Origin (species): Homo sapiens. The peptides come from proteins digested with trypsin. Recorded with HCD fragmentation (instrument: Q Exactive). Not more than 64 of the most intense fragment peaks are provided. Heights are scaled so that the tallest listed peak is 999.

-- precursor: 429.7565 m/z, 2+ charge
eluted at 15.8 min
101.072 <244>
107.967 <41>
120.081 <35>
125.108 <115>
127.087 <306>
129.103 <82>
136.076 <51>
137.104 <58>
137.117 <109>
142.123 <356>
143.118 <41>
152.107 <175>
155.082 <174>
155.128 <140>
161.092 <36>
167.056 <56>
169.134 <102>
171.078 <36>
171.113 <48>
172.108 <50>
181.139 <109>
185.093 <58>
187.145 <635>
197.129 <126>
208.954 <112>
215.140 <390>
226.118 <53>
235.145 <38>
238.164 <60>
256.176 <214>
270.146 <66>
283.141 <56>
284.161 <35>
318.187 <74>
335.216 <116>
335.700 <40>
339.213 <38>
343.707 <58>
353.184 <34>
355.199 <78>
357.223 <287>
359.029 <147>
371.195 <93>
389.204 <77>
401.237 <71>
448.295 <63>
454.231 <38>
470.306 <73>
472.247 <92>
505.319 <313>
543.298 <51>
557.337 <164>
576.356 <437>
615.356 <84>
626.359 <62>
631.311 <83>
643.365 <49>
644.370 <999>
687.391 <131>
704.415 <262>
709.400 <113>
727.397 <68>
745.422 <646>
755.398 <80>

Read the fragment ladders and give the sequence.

The neutral mass of the precursor (m/z 429.7565, 2+) is 857.498 Da.

y ions: C-terminus first, starting mass water plus a proton (19.018):
y1 155.128: +136.110 = K(+8.01)
y2 256.176: +101.048 = T
y3 357.223: +101.047 = T
y4 470.306: +113.083 = L/I
y5 557.337: +87.031 = S
y6 644.370: +87.033 = S
y7 745.422: +101.052 = T
Intact peptide (MH+) less the final y ion: 113.08 = L/I

For the b series, read from the N-terminus and start from a proton (1.007):
b2 215.140: +214.133 = a gap, perhaps L/I + T
b4 389.204: +174.064 = a gap, perhaps A + C, or S + S

Sequence matched: LTSSLTTK[+8.0142] (theoretical mass 857.495 Da). The masses do not tell L from I, so that choice is not read from the ladders.

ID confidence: 95%
Peak annotations:
* 137.117 = y1-H2O
* 155.128 = y1
* 187.145 = a2
* 197.129 = b2-H2O
* 215.140 = b2
* 238.164 = y2-H2O
* 256.176 = y2
* 284.161 = b3-H2O
* 339.213 = y3-H2O
* 357.223 = y3
* 371.195 = b4-H2O
* 389.204 = b4
* 470.306 = y4
* 557.337 = y5
* 626.359 = y6-H2O
* 644.370 = y6
* 745.422 = y7